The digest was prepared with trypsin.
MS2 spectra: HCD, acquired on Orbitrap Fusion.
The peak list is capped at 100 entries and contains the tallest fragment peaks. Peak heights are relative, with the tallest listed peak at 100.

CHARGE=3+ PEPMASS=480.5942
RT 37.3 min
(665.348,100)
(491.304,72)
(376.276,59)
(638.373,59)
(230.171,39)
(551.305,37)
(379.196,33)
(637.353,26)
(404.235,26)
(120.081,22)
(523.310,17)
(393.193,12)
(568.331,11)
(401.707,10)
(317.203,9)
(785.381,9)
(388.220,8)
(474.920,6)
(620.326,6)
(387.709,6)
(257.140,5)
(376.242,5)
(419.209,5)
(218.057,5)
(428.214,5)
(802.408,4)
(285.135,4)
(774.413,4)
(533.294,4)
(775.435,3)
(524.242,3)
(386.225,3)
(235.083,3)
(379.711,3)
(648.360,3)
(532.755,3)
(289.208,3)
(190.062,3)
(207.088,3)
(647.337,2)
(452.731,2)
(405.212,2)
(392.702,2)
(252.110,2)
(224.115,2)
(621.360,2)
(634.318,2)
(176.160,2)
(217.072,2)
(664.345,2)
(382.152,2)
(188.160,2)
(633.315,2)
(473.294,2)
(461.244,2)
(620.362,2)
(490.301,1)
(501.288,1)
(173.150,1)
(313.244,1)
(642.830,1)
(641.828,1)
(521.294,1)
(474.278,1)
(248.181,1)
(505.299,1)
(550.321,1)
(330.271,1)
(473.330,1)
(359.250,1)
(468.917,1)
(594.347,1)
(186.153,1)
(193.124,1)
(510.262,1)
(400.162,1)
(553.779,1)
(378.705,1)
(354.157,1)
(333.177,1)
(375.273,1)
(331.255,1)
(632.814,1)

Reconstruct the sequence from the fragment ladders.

Given a precursor m/z of 480.5942 and a charge of 3+, the neutral mass equals 1438.761 Da.

y ladder (C-terminus first), start = water + proton (19.018):
y1 376.276: +357.258 = K(+229.16)
y2 491.304: +115.028 = D
y3 638.373: +147.069 = F
y4 775.435: +137.062 = H
Mass difference, last y ion to MH+: 664.33 = a gap (residues unknown)

b series, N-terminal residue first, counted from a proton (1.007):
b1 317.203: +316.196 = S with the terminal +229.16
b2 404.235: +87.032 = S
b3 551.305: +147.070 = F
b4 665.348: +114.043 = N
b5 802.408: +137.060 = H
Delta (MH+ - H2O - last b): 619.35 = a gap (residues unknown)

The matching sequence is (tmt)-SSFNHFDK(tmt), which has a calculated mass of 1438.761 Da.

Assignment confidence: very strong
Ions assigned:
665.35  b4
491.30  y2
376.28  y1
638.37  y3
230.17  whole tag
551.31  b3
637.35  a4
404.24  b2
120.08  immonium F
523.31  a3
393.19  b5-NH3^2
401.71  b5^2
317.20  b1
785.38  b5-NH3
388.22  y4^2
474.92  precursor-NH3^3
257.14  internal HF-CO
376.24  a2
802.41  b5
285.14  internal HF
774.41  a5
533.29  b3-H2O
775.44  y4
524.24  b7-NH3^2
386.23  b2-H2O
379.71  y4-NH3^2
532.76  b7^2
289.21  a1
647.34  b4-H2O
392.70  b5-H2O^2
252.11  internal NH
224.12  internal NH-CO
473.29  y2-H2O
620.36  y3-H2O
474.28  y2-NH3
359.25  y1-NH3
510.26  y6-NH3^2
400.16  internal HFD
553.78  y7-NH3^2